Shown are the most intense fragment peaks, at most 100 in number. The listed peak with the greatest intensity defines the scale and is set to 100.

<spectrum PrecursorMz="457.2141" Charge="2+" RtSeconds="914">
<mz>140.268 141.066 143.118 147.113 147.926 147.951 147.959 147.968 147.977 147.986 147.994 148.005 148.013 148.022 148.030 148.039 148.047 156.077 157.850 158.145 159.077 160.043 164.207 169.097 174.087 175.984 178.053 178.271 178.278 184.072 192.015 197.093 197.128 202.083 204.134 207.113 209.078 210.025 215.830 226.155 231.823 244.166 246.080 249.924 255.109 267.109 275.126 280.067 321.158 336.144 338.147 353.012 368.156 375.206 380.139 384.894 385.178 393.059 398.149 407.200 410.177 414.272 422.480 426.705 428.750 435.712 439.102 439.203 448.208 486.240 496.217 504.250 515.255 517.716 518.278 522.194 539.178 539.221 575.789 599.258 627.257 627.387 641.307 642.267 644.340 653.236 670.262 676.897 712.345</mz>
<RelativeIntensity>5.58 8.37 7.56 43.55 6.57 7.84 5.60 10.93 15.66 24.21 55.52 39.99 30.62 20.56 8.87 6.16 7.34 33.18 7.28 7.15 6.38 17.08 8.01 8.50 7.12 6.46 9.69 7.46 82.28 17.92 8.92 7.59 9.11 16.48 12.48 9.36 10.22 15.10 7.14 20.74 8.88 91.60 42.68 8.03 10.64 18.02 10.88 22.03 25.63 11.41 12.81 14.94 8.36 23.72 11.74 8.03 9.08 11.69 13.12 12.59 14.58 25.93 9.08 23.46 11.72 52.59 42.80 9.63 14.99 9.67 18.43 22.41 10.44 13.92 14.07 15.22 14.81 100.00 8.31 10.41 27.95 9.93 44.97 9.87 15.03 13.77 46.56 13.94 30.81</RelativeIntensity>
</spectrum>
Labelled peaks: b5 at 539.221 | y2 at 244.166 | b6 at 670.262 | y5 at 641.307 | y1 at 147.113 | y6 at 712.345 | y5++ at 321.158 | y3 at 375.206 | y4 at 504.250 | y2-H2O at 226.155 | b2-H2O at 184.072 | b2 at 202.083 | precursor-H2O++ at 448.208 | b4 at 410.177 | int HEM at 398.149 | int AHE at 338.147 | y7++ at 407.200 | int HEM-H2O at 380.139 | b3-H2O at 255.109 | a6 at 642.267 | y4-H2O at 486.240 | a2 at 174.087
Peptide matches:
1. [+43.0058]-GTAHEMPK (prob. 85%)
2. something unlisted (prob. 15%)
Formula: C37H60N12O13S; Calculated monoisotopic mass: 912.4124 Da; Precursor error: +1.4 ppm; Explained intensity: 36%; Bonds covered: 7 of 7; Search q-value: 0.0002; From protein: Kinesin-like protein KIF3B (KIF3B, O15066); Taxon: Homo sapiens; Precursor neutral mass: 912.414 Da; Order not fixed by the main ion series: none

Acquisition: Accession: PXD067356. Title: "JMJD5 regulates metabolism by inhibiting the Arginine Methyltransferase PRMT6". The study's record names Homo sapiens and Mus musculus. Sample details: genotype: JMJD5 wild type. enzyme=trypsin. Spectra were acquired by HCD fragmentation; the instrument was Orbitrap Fusion Lumos.